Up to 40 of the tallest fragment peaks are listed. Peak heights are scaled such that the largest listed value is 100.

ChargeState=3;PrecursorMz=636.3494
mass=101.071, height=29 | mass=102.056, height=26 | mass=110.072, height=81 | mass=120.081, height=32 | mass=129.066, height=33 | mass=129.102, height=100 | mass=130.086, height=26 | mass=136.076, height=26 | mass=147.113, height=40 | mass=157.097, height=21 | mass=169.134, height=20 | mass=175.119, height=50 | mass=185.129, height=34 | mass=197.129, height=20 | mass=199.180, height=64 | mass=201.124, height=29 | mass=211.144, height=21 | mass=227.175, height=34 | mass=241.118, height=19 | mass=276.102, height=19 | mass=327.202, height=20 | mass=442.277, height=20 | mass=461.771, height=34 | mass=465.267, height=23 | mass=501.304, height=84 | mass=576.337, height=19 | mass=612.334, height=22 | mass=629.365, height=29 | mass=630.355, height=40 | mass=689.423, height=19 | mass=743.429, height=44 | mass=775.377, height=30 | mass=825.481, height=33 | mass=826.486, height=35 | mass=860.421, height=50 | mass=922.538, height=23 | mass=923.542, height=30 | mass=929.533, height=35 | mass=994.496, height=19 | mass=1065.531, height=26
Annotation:
y1	147.113
y5	501.304
y7	743.429
b2	129.066
b11	994.496
b12	1065.531
y1-H2O	129.102
y1-NH3	130.086
y6-H2O	612.334
a2	101.071
E immonium	102.056
H immonium	110.072
Assignment: AGEIGAHTLSGAVIEPSGIK
Certainty: 0.90
Modified residues: none; Elemental formula: C83H139N23O28; Theoretical neutral mass: 1906.0160 Da; Explained intensity: 39%; Organism: Neurospora crassa

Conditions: The sample analysed here came from Neurospora crassa. Conditions of this sample: strain: FGSC 2489; genotype: wild type; medium: Vogel's salts, pre-grown on 2% sucrose; treatment: glucomannodextrins; dose: 2 mM; time: 2 minute. The proteins were cleaved with trypsin. The mass spectrometer used for acquisition was Q Exactive.